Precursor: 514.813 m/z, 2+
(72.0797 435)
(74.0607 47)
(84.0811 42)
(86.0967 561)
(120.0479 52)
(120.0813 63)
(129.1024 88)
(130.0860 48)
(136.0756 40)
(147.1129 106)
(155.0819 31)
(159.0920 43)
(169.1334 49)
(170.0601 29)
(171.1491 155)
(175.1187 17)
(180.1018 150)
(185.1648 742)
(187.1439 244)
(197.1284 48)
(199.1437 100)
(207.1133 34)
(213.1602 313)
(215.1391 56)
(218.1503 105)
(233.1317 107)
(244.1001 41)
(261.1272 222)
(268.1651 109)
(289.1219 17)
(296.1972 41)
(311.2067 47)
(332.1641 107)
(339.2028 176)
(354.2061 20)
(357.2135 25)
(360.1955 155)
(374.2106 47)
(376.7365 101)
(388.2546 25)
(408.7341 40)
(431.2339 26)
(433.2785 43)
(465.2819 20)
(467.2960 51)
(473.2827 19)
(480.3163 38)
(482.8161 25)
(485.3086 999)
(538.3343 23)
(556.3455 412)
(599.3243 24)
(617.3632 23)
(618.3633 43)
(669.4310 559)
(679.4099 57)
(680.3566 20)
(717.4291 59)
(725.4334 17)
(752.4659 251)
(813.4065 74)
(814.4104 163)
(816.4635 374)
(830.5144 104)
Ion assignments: {"y1 +K": 147.1129, "y2 +A": 218.1503, "y4 +GL": 388.2546, "y5 +P": 485.3086, "y6 +A": 556.3455, "y7 +L": 669.4310, "y8 +M[Oxidation]": 816.4635, "y8²⁺": 408.7341, "y9²⁺ +L": 465.2819, "b2 +VL": 213.1602, "b3 +M[Oxidation]": 360.1955, "b4 +L": 473.2827, "y1-H2O": 129.1024, "y1-NH3": 130.0860, "y8-CH4SO": 752.4659, "y8-CH4SO²⁺": 376.7365, "y9-CH4SO²⁺": 433.2785, "b3-CH4SO": 296.1972, "b5-CH4SO": 480.3163, "a2": 185.1648, "parent-CH4SO²⁺": 482.8161, "int. PG": 155.0819, "int. LM[Oxidation]-CO": 233.1317, "int. LM[Oxidation]": 261.1272, "int. PGL": 268.1651, "int. M[Oxidation]LA": 332.1641, "int. LAPG": 339.2028, "int. LM[Oxidation]L": 374.2106, "immonium V": 72.0797, "immonium K-NH3": 84.0811, "immonium L/I": 86.0967}
Candidates:
1. VLM[Oxidation]LAPGLAK: 99%
Modified residues: oxidation on M3 | Molecular formula: C47H85N11O12S | Calculated monoisotopic mass: 1027.6100 Da | Share of listed intensity explained: 76% | Bond coverage: 8 of 9 | Organism: Sordaria macrospora

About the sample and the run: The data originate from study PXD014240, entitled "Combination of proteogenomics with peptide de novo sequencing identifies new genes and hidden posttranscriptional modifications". The sample comes from Sordaria macrospora. Experimental condition: strain: R19027 (wild type); genotype: wild type; genome: PRJNA391581; material: mycelium; time: 7 days; medium: BMM liquid medium; method: trypsin digestion, pH 8. The proteins were cleaved with trypsin.